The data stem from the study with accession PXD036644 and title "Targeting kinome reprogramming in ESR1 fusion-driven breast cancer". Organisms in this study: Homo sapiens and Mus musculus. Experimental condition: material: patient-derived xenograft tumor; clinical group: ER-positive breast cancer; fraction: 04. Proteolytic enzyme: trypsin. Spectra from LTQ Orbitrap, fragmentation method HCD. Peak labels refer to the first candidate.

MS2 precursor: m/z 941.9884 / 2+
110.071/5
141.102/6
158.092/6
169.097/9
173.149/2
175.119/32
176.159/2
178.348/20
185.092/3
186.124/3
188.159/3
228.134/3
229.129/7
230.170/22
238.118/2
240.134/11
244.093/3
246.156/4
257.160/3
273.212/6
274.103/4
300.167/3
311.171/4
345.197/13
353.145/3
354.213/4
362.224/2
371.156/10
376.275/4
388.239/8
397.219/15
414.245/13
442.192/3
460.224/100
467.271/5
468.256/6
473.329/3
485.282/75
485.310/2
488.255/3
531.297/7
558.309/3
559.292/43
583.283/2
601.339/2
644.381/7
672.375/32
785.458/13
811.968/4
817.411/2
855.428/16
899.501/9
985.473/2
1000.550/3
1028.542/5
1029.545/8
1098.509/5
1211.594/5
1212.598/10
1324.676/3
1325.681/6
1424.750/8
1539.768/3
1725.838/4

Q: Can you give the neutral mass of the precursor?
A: 1881.962 Da [(m/z − 1.00728) × 2].

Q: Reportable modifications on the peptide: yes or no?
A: Yes. Modification entry: a TMT 6/10/11-plex tag on the N-terminus.

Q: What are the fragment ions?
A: 175.119 is y1; 246.156 is y2; 414.245 is y4; 485.282 is y5; 855.428 is y9; 1098.509 is y11; 1211.594 is y12; 1324.676 is y13; 345.197 is b1; 460.224 is b2; 559.292 is b3; 672.375 is b4; 785.458 is b5; 899.501 is b6; 1028.542 is b7; 158.092 is y1-NH3; 229.129 is y2-NH3; 300.167 is y3-NH3; 397.219 is y4-NH3; 468.256 is y5-NH3; 583.283 is y6-NH3; 531.297 is a3; 644.381 is a4; 1000.550 is a7; 141.102 is int AP-CO; 169.097 is int AP; 185.092 is int PS; 228.134 is int LN; 240.134 is int APA; 244.093 is int NE; 274.103 is int SAD; 311.171 is int APAA; 371.156 is int PSAD; 442.192 is int PSADA; 230.170 is whole tag

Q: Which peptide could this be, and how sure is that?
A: (tmt)-DDVILNEPSADAPAAR (prob. 99%)

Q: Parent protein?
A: Integral membrane protein 2B (Itm2b, O89051, Mus musculus), residues 96 to 111.